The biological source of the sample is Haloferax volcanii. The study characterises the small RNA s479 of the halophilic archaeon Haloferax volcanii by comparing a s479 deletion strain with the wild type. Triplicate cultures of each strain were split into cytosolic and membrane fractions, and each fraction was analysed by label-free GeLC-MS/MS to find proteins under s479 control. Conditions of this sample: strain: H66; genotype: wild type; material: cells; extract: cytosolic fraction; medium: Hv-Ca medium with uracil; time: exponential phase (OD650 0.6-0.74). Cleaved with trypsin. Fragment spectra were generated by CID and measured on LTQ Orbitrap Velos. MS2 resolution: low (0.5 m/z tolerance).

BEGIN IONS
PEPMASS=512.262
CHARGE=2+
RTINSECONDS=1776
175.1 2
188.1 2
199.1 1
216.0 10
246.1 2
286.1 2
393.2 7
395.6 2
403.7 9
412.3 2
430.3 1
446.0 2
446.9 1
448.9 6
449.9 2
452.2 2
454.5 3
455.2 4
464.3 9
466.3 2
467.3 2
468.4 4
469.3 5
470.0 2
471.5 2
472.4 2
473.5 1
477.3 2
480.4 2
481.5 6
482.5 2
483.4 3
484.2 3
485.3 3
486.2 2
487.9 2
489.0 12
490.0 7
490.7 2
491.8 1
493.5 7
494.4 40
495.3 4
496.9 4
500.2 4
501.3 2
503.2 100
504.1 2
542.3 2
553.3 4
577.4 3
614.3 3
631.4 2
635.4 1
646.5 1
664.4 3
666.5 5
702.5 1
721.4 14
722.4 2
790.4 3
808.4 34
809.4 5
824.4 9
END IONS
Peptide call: NTSGSLAFAR (prob. 90%)
Chemical formula: C43H70N14O15
Calculated mass: 1022.5145 Da
Bond coverage: 8 of 9
Stretches of unproven order: F8-A9
Annotation: y1 = 175.1 | y3 = 393.2 | y4 = 464.3 | y5 = 577.4 | y6 = 664.4 | y7 = 721.4 | y8 = 808.4 | y9(2+) = 455.2 | b2 = 216.0 | y8-18 = 790.4 | b3-17 = 286.1 | b6-18 = 542.3 | b7-17 = 614.3 | a2 = 188.1 | prec-18(2+) = 503.2 | y7 13C = 722.4 | y8 13C = 809.4